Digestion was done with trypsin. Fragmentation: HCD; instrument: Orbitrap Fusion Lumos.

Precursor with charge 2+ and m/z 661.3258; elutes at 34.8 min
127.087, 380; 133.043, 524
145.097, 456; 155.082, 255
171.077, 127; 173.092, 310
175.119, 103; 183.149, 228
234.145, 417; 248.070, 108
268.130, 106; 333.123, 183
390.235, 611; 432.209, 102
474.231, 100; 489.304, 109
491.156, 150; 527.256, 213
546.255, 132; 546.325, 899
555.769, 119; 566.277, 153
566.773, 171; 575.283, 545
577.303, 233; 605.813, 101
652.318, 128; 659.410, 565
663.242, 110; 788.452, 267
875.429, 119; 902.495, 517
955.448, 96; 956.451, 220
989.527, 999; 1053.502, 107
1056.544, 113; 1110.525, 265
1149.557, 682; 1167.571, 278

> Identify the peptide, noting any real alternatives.
* TAC[+57.0215]SNEIGVGVSK [secure, 99%]

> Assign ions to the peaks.
234.145 (y2), 390.235 (y4), 489.304 (y5), 546.325 (y6), 659.410 (y7), 788.452 (y8), 902.495 (y9), 989.527 (y10), 1149.557 (y11), 575.283 (y11²⁺), 173.092 (b2), 333.123 (b3), 663.242 (b6), 566.277 (y11-H2O²⁺), 566.773 (y11-NH3²⁺), 155.082 (b2-H2O), 145.097 (a2), 652.318 (p-H2O²⁺), 248.070 (int. C[+57.0215]S), 491.156 (int. C[+57.0215]SNE), 133.043 (imm. C(cam))